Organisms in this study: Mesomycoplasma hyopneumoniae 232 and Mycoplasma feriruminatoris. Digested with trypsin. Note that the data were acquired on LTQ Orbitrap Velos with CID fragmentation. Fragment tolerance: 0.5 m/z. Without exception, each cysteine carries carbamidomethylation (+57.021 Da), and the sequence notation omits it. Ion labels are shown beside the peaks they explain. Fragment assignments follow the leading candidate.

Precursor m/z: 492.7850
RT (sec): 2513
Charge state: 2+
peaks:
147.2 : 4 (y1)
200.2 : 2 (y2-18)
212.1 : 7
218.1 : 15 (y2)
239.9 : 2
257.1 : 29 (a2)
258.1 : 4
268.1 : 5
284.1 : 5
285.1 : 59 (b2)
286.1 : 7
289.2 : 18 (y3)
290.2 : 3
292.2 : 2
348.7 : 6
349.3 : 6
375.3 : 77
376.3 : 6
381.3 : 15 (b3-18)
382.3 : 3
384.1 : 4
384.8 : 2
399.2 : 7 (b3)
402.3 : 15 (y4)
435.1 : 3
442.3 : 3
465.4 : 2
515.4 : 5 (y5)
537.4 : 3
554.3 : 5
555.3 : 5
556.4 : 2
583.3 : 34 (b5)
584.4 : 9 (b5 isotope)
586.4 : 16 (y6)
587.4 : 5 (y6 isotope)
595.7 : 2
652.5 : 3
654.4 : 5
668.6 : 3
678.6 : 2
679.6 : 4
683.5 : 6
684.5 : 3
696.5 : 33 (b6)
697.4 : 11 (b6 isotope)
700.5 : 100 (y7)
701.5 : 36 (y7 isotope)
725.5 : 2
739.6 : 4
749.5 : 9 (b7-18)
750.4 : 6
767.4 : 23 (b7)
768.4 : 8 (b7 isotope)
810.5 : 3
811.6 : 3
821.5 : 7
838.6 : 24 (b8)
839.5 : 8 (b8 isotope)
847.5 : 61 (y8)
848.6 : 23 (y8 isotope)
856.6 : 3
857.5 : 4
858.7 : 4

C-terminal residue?
It is lysine (K).

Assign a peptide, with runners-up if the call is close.
HFNAIIAAK (firm, 99%)